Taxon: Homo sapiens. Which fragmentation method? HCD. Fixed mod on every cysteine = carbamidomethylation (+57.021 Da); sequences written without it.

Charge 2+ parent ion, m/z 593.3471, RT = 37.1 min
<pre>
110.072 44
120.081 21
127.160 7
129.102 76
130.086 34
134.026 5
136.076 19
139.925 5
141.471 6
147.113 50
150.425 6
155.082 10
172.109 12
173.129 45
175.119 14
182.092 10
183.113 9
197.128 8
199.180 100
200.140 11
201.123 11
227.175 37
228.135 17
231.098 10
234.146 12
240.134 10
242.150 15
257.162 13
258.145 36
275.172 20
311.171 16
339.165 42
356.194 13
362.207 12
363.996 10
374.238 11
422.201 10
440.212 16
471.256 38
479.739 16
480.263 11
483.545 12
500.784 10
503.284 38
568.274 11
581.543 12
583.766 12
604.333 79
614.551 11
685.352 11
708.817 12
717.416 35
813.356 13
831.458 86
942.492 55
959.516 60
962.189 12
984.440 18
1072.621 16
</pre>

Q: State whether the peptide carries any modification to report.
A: Modifications to report: none.

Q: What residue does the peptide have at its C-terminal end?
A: Residue: lysine (K).

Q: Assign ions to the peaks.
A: y1-H2O+ = 129.102, y1-NH3+ = 130.086, y1+ = 147.113, a2+ = 199.180, internal NL-CO = 200.140, b2+ = 227.175, internal NL = 228.135, internal TE = 231.098, internal LQ = 242.150, y2-H2O+ = 257.162, y2-NH3+ = 258.145, y2+ = 275.172, internal LQN = 356.194, y3+ = 374.238, y8-H2O++ = 471.256, y8++ = 480.263, y4+ = 503.284, y5+ = 604.333, y6+ = 717.416, y7+ = 831.458, y8-NH3+ = 942.492, y8+ = 959.516

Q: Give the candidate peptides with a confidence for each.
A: ILQNLTEVQK - 0.99

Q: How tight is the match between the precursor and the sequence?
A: Taking 593.3455 as the calculated m/z, the error equals +2.7 ppm.

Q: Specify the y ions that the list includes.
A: y1, y2, y3, y4, y5, y6, y7 and y8.